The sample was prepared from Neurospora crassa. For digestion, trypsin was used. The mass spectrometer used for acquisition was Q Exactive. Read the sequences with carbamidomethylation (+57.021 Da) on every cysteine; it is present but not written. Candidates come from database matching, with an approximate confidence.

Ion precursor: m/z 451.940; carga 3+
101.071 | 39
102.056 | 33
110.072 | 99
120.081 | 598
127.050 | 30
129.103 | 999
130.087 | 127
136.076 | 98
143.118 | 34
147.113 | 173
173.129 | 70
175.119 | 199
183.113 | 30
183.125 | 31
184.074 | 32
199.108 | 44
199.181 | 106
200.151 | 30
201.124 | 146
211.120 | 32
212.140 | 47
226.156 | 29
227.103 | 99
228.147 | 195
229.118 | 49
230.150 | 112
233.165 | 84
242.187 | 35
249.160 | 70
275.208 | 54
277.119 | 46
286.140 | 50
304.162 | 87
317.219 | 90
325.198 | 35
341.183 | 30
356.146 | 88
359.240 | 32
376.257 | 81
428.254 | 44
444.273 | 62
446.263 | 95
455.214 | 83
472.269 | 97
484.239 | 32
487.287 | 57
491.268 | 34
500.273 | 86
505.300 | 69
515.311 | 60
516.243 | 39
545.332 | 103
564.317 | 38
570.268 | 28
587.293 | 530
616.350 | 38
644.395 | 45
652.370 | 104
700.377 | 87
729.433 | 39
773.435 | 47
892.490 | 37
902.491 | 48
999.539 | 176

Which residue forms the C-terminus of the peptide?
Lysine, i.e. K.

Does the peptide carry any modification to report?
No reportable modification.

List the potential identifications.
IIKPEEVVEGLK
ID confidence: 0.99
Also possible: none found

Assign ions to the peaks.
102.06: E immonium, 129.10: y1-H2O, 130.09: y1-NH3, 147.11: y1, 199.18: a2, 242.19: y2-H2O, 317.22: y3, 428.25: y4-H2O, 446.26: y4, 491.27: y9-H2O++, 500.27: y9++, 545.33: y5, 564.32: y10++, 644.40: y6, 773.44: y7, 902.49: y8, 999.54: y9

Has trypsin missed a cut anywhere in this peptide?
There are none.

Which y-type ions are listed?
y1, y3, y4, y5, y6, y7, y8, y9 and y10.